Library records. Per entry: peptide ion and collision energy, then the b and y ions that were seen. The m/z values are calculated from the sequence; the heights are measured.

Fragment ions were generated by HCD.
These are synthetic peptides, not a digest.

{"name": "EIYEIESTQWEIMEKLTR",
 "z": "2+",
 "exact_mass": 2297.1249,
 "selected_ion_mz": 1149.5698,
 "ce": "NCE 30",
 "m_z": [175.119, 243.134, 276.167, 406.197, 517.346, 535.240, 777.429, 890.513, 946.975, 1019.555, 1028.506, 1205.635, 1333.693, 1434.741, 1521.773, 1650.816],
 "h": [11.8, 26.5, 14.7, 47.1, 20.6, 100.0, 44.1, 17.7, 23.5, 26.5, 29.4, 50.0, 26.5, 29.4, 50.0, 64.7],
 "annotation": ["y1+", "b2+", "y2+", "b3+", "y4+", "b4+", "y6+", "y7+", "y15++", "y8+", "y16++", "y9+", "y10+", "y11+", "y12+", "y13+"]}

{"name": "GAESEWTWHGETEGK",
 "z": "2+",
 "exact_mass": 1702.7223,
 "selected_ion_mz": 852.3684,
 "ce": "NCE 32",
 "m_z": [129.066, 147.113, 204.134, 258.108, 333.177, 345.140, 379.177, 434.225, 472.217, 474.183, 522.741, 563.267, 615.781, 620.289, 660.262, 680.302, 723.818, 757.348, 761.310, 788.339, 823.858, 943.427, 947.389, 1044.474, 1084.448, 1141.470, 1230.554, 1270.512, 1359.596, 1371.560, 1446.628, 1500.603, 1557.624, 1575.671],
 "h": [32.0, 11.0, 65.0, 24.0, 15.0, 16.0, 3.0, 32.0, 3.0, 15.0, 5.0, 12.0, 22.0, 97.0, 10.0, 6.0, 28.0, 100.0, 13.0, 15.0, 5.0, 72.0, 3.0, 92.0, 18.0, 5.0, 69.0, 13.0, 17.0, 5.0, 23.0, 10.0, 6.0, 6.0],
 "annotation": ["b2+", "y1+", "y2+", "b3+", "y3+", "b4+", "y7++", "y4+", "y8++", "b5+", "y9++", "y5+", "y10++", "y6+", "b6+", "y11++", "y12++", "y7+", "b7+", "y13++", "y14++", "y8+", "b8+", "y9+", "b9+", "b10+", "y10+", "b11+", "y11+", "b12+", "y12+", "b13+", "b14+", "y13+"]}

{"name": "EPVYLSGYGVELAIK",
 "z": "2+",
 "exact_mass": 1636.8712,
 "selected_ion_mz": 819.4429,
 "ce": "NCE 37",
 "m_z": [147.113, 227.103, 260.197, 326.171, 331.234, 444.318, 489.234, 573.361, 602.318, 672.429, 689.350, 729.451, 892.514, 909.435, 949.535, 966.457, 1036.567, 1065.525, 1149.651, 1194.568, 1312.715, 1411.783],
 "h": [47.0, 33.0, 46.0, 24.0, 58.0, 72.0, 27.0, 49.0, 6.0, 10.0, 4.0, 42.0, 16.0, 3.0, 43.0, 7.0, 100.0, 3.0, 39.0, 4.0, 24.0, 4.0],
 "annotation": ["y1+", "b2+", "y2+", "b3+", "y3+", "y4+", "b4+", "y5+", "b5+", "y6+", "b6+", "y7+", "y8+", "b8+", "y9+", "b9+", "y10+", "b10+", "y11+", "b11+", "y12+", "y13+"]}

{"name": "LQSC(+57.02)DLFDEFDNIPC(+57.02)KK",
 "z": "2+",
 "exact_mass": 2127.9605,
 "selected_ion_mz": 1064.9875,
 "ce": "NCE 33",
 "m_z": [147.113, 242.150, 275.208, 329.182, 435.238, 532.291, 604.240, 645.375, 759.418, 874.445, 944.416, 979.419, 1021.514, 1150.556, 1265.583, 1412.651, 1525.736, 1640.762],
 "h": [2.0, 19.0, 8.0, 5.0, 6.0, 100.0, 5.0, 6.0, 10.0, 6.0, 5.0, 2.0, 7.0, 8.0, 14.0, 11.0, 3.0, 2.0],
 "annotation": ["y1+", "b2+", "y2+", "b3+", "y3+", "y4+", "b5+", "y5+", "y6+", "y7+", "y15++", "b8+", "y8+", "y9+", "y10+", "y11+", "y12+", "y13+"]}

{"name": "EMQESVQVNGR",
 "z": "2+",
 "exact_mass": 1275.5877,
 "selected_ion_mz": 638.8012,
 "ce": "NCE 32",
 "m_z": [175.119, 232.140, 261.090, 287.159, 346.183, 389.149, 445.252, 508.760, 518.192, 573.310, 672.379, 759.411, 888.453, 1016.512],
 "h": [6.0, 15.0, 7.0, 2.0, 42.0, 12.0, 43.0, 4.0, 3.0, 81.0, 42.0, 100.0, 76.0, 37.0],
 "annotation": ["y1+", "y2+", "b2+", "y5++", "y3+", "b3+", "y4+", "y9++", "b4+", "y5+", "y6+", "y7+", "y8+", "y9+"]}

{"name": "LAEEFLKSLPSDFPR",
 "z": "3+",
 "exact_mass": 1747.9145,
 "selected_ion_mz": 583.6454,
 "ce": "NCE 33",
 "m_z": [175.119, 185.128, 272.172, 314.171, 359.680, 419.240, 443.214, 523.785, 534.267, 580.327, 590.282, 621.299, 653.861, 703.366, 718.352, 782.904, 818.422, 831.436, 918.468, 1031.577, 1046.563, 1159.647],
 "h": [5.0, 26.0, 7.0, 5.0, 32.0, 36.0, 3.0, 11.0, 10.0, 5.0, 7.0, 28.0, 7.0, 4.0, 100.0, 21.0, 21.0, 14.0, 51.0, 2.0, 16.0, 4.0],
 "annotation": ["y1+", "b2+", "y2+", "b3+", "y6++", "y3+", "b4+", "y9++", "y4+", "y10++", "b5+", "y5+", "y11++", "b6+", "y6+", "y13++", "y14++", "y7+", "y8+", "b9+", "y9+", "y10+"]}

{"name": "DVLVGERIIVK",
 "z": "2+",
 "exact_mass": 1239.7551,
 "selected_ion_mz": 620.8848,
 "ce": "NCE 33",
 "m_z": [147.113, 215.103, 246.181, 328.187, 359.265, 385.214, 407.761, 427.255, 457.295, 513.837, 563.371, 628.450, 757.493, 769.420, 814.515, 882.504, 913.583, 995.588, 1026.667, 1094.657],
 "h": [100.0, 91.0, 38.0, 67.0, 5.0, 8.0, 3.0, 4.0, 19.0, 51.0, 11.0, 5.0, 9.0, 6.0, 88.0, 17.0, 56.0, 30.0, 26.0, 17.0],
 "annotation": ["y1+", "b2+", "y2+", "b3+", "y3+", "b7++", "y7++", "b4+", "y8++", "y9++", "y10++", "y5+", "y6+", "b7+", "y7+", "b8+", "y8+", "b9+", "y9+", "b10+"]}

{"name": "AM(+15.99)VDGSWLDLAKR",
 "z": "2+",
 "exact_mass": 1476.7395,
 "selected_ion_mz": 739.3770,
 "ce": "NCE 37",
 "m_z": [175.119, 219.080, 303.214, 318.148, 374.251, 487.335, 602.362, 715.446, 901.525, 988.557, 1045.579, 1160.606, 1259.674],
 "h": [53.0, 100.0, 10.0, 9.0, 13.0, 62.0, 35.0, 33.0, 30.0, 19.0, 70.0, 71.0, 57.0],
 "annotation": ["y1+", "b2+", "y2+", "b3+", "y3+", "y4+", "y5+", "y6+", "y7+", "y8+", "y9+", "y10+", "y11+"]}

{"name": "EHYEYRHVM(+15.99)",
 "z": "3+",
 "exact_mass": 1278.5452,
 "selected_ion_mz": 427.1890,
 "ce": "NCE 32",
 "m_z": [166.053, 265.122, 267.109, 361.176, 402.181, 425.697, 430.172, 439.693, 507.229, 508.223, 557.757, 558.282, 575.759, 721.345, 850.388, 878.379, 1013.451, 1015.438],
 "h": [100.0, 40.6, 43.5, 30.4, 5.8, 7.2, 13.0, 8.7, 24.6, 13.0, 5.8, 21.7, 2.9, 40.6, 10.1, 8.7, 2.9, 1.4],
 "annotation": ["y1+", "y2+", "b2+", "y5++", "y3+", "y6++", "b3+", "b6++", "y7++", "b7++", "b8++", "y4+", "y8++", "y5+", "y6+", "b6+", "y7+", "b7+"]}

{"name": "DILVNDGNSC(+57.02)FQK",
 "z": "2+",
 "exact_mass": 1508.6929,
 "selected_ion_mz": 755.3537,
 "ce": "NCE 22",
 "m_z": [147.113, 229.118, 275.171, 342.202, 422.240, 441.271, 535.222, 555.314, 582.270, 584.756, 641.298, 669.302, 670.341, 697.840, 783.345, 840.367, 928.437, 955.394, 1069.437, 1168.505, 1235.536, 1281.589, 1363.595],
 "h": [7.0, 38.0, 5.0, 73.0, 6.0, 30.0, 5.0, 4.0, 6.0, 16.0, 49.0, 8.0, 5.0, 1.0, 4.0, 19.0, 2.0, 21.0, 100.0, 41.0, 1.0, 11.0, 3.0],
 "annotation": ["y1+", "b2+", "y2+", "b3+", "y3+", "b4+", "y9++", "b5+", "y4+", "y10++", "y11++", "y5+", "b6+", "y12++", "y6+", "y7+", "b9+", "y8+", "y9+", "y10+", "b11+", "y11+", "b12+"]}

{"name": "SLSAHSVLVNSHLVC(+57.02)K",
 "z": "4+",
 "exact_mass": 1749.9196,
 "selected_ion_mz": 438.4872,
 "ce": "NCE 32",
 "m_z": [147.113, 201.123, 292.145, 307.143, 328.681, 372.197, 406.212, 429.219, 464.919, 478.753, 488.598, 496.251, 517.608, 519.296, 535.295, 555.303, 583.283, 584.829, 628.345, 656.355, 696.874, 743.387, 857.430, 894.504, 956.498, 1069.582],
 "h": [100.0, 50.0, 5.0, 57.0, 18.0, 13.0, 31.0, 20.0, 62.0, 20.0, 7.0, 8.0, 31.0, 39.0, 19.0, 9.0, 3.0, 5.0, 23.0, 19.0, 10.0, 17.0, 29.0, 8.0, 18.0, 10.0],
 "annotation": ["y1+", "b2+", "b6++", "y2+", "y5++", "y6++", "y3+", "y7++", "y12+++", "y8++", "y13+++", "b5+", "y14+++", "y4+", "y9++", "y15+++", "b6+", "y10++", "y11++", "y5+", "y12++", "y6+", "y7+", "b9+", "y8+", "y9+"]}

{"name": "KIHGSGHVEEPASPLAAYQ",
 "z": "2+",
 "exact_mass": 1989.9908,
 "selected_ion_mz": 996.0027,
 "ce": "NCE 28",
 "m_z": [147.076, 310.140, 379.245, 381.177, 452.214, 537.770, 580.320, 621.815, 662.351, 665.331, 713.857, 717.379, 749.383, 770.399, 805.918, 816.448, 841.436, 875.413, 917.473, 922.968, 931.955, 945.490, 1046.515, 1074.533, 1242.623, 1329.655],
 "h": [14.1, 24.2, 4.0, 4.0, 6.1, 2.0, 2.0, 3.0, 25.2, 15.1, 8.1, 4.0, 7.1, 26.3, 61.6, 8.1, 100.0, 3.0, 14.1, 48.5, 3.0, 9.1, 4.0, 26.3, 7.1, 11.1],
 "annotation": ["y1+", "y2+", "b3+", "y3+", "y4+", "b10++", "b6+", "b12++", "y6+", "b13++", "b14++", "b7+", "y7+", "b15++", "b16++", "b8+", "b17++", "y17++", "y9+", "b18++", "y18++", "b9+", "y10+", "b10+", "b12+", "b13+"]}